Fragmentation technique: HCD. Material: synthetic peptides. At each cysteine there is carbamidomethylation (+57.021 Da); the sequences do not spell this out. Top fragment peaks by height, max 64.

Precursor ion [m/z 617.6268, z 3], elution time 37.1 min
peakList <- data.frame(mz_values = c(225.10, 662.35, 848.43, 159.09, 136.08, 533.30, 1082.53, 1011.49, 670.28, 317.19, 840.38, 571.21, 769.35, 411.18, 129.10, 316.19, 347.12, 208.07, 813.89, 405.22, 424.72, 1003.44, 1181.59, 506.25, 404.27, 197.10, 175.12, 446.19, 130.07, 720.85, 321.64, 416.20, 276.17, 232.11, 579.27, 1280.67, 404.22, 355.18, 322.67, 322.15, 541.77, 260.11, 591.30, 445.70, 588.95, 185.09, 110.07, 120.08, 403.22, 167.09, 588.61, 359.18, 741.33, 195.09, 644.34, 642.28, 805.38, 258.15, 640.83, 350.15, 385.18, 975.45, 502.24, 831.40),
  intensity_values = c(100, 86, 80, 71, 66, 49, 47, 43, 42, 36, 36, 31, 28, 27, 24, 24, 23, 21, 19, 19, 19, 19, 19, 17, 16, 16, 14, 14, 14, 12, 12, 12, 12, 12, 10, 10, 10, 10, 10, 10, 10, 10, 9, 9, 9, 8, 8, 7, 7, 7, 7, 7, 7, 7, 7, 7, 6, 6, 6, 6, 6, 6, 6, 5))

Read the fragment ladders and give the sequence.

A neutral mass of 1849.859 Da follows from the precursor at m/z 617.6268 with charge 3+.

Starting from water plus a proton (19.018), the y series reads from the C-terminus:
y1 175.12: +156.10 = R
y2 276.17: +101.05 = T
y4 533.30: +257.13 = tentatively A + W, or E + K, or R + T, order unknown
y5 662.35: +129.05 = E
y6 848.43: +186.08 = W
y7 1011.49: +163.06 = Y
y8 1082.53: +71.04 = A
y9 1181.59: +99.06 = V
y10 1280.67: +99.08 = V
Subtract the last y ion from the whole peptide (MH+): 570.20 = residues left unassigned

b ions: N-terminus first, starting mass one proton (1.007):
b2 225.10: +224.09 = tentatively H + S, order unknown
b3 411.18: +186.08 = W
b4 571.21: +160.03 = C(+57.02)
b5 670.28: +99.07 = V
b6 769.35: +99.07 = V
b7 840.38: +71.03 = A
b8 1003.44: +163.06 = Y

These steps get as far as [224.09 Da]WCVVAYWE[257.13 Da]TR, leaving the gaps open.

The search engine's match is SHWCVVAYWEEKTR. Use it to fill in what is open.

224.09 Da is SH, whose residues add up to 224.091.
257.13 Da is EK, whose residues add up to 257.138.
Its calculated mass is 1849.857 Da, and the precursor gives 1849.859.

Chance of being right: 99%
Peak annotations:
m/z 225.10: b2
m/z 662.35: y5
m/z 848.43: y6
m/z 159.09: imm(W)
m/z 136.08: imm(Y)
m/z 533.30: y4
m/z 1082.53: y8
m/z 1011.49: y7
m/z 670.28: b5
m/z 840.38: b7
m/z 571.21: b4
m/z 769.35: b6
m/z 411.18: b3
m/z 347.12: int WC
m/z 813.89: y12²⁺
m/z 424.72: y6²⁺
m/z 1003.44: b8
m/z 1181.59: y9
m/z 506.25: y7²⁺
m/z 197.10: a2
m/z 175.12: y1
m/z 446.19: int WCV
m/z 720.85: y11²⁺
m/z 416.20: y6-NH3²⁺
m/z 276.17: y2
m/z 232.11: int CV-CO
m/z 1280.67: y10
m/z 322.67: y5-H2O²⁺
m/z 541.77: y8²⁺
m/z 260.11: int CV
m/z 591.30: y9²⁺
m/z 110.07: imm(H)
m/z 359.18: int CVV
m/z 642.28: a5
m/z 805.38: y12-NH3²⁺
m/z 640.83: y10²⁺
m/z 350.15: int YW
m/z 385.18: b6²⁺
m/z 975.45: a8
m/z 831.40: y6-NH3